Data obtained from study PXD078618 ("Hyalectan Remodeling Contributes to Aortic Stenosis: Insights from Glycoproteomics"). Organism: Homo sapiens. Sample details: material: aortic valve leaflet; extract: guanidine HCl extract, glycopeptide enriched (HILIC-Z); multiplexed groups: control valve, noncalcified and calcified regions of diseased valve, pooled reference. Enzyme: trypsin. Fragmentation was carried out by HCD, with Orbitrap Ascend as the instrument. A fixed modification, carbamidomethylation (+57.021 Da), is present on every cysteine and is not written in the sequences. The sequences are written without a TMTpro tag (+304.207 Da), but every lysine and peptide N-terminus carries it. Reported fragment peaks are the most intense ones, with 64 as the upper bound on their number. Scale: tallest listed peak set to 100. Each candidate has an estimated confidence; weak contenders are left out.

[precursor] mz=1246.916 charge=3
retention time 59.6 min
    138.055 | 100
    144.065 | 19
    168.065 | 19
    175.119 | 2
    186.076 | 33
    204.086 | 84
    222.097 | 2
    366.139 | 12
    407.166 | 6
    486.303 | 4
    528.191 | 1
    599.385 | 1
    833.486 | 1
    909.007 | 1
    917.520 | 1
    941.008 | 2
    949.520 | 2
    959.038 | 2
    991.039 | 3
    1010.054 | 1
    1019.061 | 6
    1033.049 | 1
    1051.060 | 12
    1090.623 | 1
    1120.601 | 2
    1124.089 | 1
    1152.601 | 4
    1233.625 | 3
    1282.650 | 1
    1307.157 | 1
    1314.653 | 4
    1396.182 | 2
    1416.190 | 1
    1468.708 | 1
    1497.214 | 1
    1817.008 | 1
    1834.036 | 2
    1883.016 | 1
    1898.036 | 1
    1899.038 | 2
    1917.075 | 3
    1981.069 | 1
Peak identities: HexNAc fragment 138.055; HexNAc fragment 144.065; HexNAc-2H2O 168.065; y_1 175.119; HexNAc-H2O 186.076; HexNAc 204.086; HexHexNAc 366.139; y_4 486.303; Hex2HexNAc 528.191; y_5 599.385; y_7 833.486; Y0++ 949.520; Y1++ 1051.060; y_10 1090.623; Y1+Fuc++ 1124.089; Y3++ 1233.625; Y4++ 1314.653; Y0 1898.036; Y0 isotope 1899.038
Putative peptide: M[Oxidation]IENGSLSFLPTLR, glycosylated (about 1841 Da of glycan, composition uncertain) - 0.90